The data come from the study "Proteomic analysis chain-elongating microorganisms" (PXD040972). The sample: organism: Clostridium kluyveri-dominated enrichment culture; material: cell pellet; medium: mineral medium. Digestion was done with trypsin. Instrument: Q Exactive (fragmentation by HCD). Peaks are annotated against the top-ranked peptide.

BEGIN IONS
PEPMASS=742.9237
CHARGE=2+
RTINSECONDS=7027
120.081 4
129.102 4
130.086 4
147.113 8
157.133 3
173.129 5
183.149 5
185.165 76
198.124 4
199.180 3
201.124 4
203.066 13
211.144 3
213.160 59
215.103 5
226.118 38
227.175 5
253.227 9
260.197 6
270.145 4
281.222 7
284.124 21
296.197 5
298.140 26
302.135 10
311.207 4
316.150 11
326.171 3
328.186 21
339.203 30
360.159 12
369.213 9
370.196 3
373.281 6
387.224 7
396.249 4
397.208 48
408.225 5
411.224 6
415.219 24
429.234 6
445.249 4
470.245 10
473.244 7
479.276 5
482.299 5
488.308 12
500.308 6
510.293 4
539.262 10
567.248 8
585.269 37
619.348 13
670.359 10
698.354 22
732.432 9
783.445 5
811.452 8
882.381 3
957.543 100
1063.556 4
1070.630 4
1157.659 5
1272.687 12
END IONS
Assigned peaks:
147.113	y1
260.197	y2
373.281	y3
488.308	y4
619.348	y5
732.432	y6
957.543	y8
479.276	y8(2+)
1070.630	y9
1157.659	y10
1272.687	y11
213.160	b2
328.186	b3
415.219	b4
129.102	y1-H2O
130.086	y1-NH3
397.208	b4-H2O
510.293	b5-H2O
185.165	a2
387.224	a4
173.129	int. SI-CO
183.149	int. IP-CO
198.124	int. PQ-CO
199.180	int. LI-CO
201.124	int. SI
203.066	int. DS
211.144	int. IP
215.103	int. VD
226.118	int. PQ
227.175	int. LI
284.124	int. VDS-H2O
298.140	int. DSI-H2O
302.135	int. VDS
316.150	int. DSI
339.203	int. IPQ
360.159	int. IMD
470.245	int. PQIM
473.244	int. IMDL
585.269	int. PQIMD
698.354	int. PQIMDL
Peptide candidates:
1. IVDSIPQIMDLIK (confidence 99%)
Chemical formula: C67H117N15O20S
Theoretical neutral mass: 1483.8320 Da
Bonds covered: 10 of 12
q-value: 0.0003
Neutral mass: 1483.833 Da
Order not fixed by the main ion series: I1-V2, P6-Q7